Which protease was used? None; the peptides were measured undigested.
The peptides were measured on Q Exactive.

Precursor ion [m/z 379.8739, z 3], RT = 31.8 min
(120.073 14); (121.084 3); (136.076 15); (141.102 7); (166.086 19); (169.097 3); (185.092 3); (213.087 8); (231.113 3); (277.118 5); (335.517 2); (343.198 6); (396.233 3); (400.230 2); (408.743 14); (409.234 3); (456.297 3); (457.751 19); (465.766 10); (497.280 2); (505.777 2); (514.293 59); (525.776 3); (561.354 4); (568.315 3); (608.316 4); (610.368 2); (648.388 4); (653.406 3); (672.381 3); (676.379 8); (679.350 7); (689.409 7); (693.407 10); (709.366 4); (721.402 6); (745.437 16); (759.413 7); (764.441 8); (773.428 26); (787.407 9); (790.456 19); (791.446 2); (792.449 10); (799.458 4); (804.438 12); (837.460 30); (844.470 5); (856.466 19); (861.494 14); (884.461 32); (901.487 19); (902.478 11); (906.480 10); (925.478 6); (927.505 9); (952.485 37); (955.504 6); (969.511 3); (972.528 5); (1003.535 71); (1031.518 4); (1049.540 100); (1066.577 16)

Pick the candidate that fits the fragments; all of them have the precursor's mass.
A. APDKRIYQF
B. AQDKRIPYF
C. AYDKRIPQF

A

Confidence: 0.98
Interpreted peaks: 136.076 (Y immonium), 141.102 (a2), 166.086 (y1), 169.097 (b2), 277.118 (y2-NH3), 400.230 (int. DKR), 497.280 (int. PDKR), 561.354 (int. KRIY), 568.315 (b5), 610.368 (int. PDKRI), 709.366 (y5-NH3), 773.428 (int. PDKRIY), 837.460 (y6-NH3), 844.470 (b7), 952.485 (y7-NH3), 955.504 (b8-NH3), 969.511 (y7), 972.528 (b8), 1049.540 (y8-NH3), 1066.577 (y8)